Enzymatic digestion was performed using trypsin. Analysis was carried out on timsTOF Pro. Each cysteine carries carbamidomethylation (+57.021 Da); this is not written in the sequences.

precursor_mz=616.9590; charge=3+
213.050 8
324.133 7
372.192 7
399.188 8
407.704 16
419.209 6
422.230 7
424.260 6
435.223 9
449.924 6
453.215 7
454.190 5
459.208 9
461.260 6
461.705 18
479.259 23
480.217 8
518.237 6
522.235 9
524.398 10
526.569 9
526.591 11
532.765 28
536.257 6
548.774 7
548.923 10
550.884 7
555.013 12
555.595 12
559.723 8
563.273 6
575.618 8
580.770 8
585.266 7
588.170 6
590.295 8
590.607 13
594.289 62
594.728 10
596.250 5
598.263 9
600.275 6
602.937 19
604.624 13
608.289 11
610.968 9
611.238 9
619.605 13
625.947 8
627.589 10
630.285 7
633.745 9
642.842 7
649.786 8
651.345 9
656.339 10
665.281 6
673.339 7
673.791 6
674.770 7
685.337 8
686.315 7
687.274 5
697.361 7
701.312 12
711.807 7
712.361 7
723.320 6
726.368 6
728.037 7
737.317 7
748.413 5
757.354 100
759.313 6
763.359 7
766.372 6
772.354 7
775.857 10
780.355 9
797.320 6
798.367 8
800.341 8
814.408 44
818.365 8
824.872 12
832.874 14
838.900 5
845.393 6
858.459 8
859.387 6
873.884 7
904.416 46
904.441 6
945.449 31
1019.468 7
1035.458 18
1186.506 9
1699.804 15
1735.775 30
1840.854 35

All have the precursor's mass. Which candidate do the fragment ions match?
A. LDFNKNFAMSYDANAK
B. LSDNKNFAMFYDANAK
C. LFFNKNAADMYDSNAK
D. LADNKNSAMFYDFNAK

D fits best. Matched b and y ions: 1 for A, 3 for B, 1 for C and 13 for D.

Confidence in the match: 0.99
Marked peaks: 479.259 (y4); 594.289 (y5); 757.354 (y6); 904.416 (y7); 1035.458 (y8); 518.237 (y8²⁺); 832.874 (y14²⁺); 1735.775 (y15); 656.339 (b6); 372.192 (b7²⁺); 814.408 (b8); 407.704 (b8²⁺); 945.449 (b9); 859.387 (y15-H2O²⁺); 399.188 (b8-NH3²⁺)